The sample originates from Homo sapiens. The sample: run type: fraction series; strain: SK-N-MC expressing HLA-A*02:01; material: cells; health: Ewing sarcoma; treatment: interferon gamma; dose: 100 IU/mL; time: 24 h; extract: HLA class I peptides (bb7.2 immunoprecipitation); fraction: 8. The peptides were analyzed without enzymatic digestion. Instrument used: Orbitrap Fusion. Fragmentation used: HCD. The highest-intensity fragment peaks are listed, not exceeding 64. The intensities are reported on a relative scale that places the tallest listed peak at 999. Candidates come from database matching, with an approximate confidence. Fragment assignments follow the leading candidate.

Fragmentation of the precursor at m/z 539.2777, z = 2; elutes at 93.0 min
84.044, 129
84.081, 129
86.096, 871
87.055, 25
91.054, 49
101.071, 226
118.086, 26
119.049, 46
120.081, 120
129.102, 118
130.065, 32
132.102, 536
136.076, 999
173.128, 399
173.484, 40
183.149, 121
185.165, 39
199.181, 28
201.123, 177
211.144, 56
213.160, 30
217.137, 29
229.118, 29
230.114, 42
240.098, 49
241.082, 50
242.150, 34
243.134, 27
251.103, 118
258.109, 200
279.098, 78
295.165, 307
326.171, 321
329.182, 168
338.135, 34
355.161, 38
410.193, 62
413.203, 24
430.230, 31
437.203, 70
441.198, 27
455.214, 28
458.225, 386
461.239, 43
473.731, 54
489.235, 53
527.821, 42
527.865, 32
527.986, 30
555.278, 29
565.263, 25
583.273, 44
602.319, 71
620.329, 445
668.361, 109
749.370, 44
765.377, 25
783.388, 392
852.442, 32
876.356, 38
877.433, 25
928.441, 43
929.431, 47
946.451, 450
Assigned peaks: {"132.102": "y1", "295.165": "y2", "410.193": "y3", "620.329": "y5", "749.370": "y6", "877.433": "y7", "201.123": "b2", "329.182": "b3", "458.225": "b4", "555.278": "b5", "668.361": "b6", "783.388": "b7", "946.451": "b8", "602.319": "y5-H2O", "441.198": "b4-NH3", "765.377": "b7-H2O", "928.441": "b8-H2O", "929.431": "b8-NH3", "173.128": "a2", "430.230": "a4", "183.149": "int PL-CO", "211.144": "int PL", "229.118": "int LD", "230.114": "int QE-CO", "240.098": "int QE-H2O", "242.150": "int LQ", "251.103": "int DY-CO", "258.109": "int QE", "279.098": "int DY", "326.171": "int PLD", "355.161": "int QEP", "455.214": "int EPLD", "489.235": "int PLDY", "84.044": "immonium E-H2O", "86.096": "immonium L/I", "101.071": "immonium Q", "136.076": "immonium Y"}
Top hit: SLQEPLDYL [99%]
Mods: none | Mass error: +1.7 ppm | Share of listed intensity explained: 85% | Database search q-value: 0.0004 | Residues the ladder does not order: S1-L2